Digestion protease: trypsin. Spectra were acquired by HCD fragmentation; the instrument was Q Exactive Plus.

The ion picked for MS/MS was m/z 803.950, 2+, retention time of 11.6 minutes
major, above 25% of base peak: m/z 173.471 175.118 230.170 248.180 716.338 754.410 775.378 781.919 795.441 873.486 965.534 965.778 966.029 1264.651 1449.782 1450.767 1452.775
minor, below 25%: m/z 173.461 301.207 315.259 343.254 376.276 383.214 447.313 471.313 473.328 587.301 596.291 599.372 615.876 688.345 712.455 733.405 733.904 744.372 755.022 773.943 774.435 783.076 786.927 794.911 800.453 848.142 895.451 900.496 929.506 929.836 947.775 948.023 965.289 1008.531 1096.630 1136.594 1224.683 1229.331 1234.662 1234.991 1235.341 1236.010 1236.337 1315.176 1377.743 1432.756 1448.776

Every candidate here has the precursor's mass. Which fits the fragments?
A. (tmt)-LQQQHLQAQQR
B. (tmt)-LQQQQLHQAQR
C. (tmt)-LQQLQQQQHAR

(tmt)-LQQLQQQQHAR (C). The number of matched b and y ions is 7 for A, 7 for B and 12 for C.

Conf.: 99%
Fragment assignments: 175.118 is y1, 230.170 is whole tag, 315.259 is a1, 343.254 is b1, 383.214 is y3, 471.313 is b2, 599.372 is b3, 712.455 is b4, 795.441 is parent-NH3^2, 895.451 is y7, 1008.531 is y8, 1096.630 is b7, 1136.594 is y9, 1224.683 is b8, 1264.651 is y10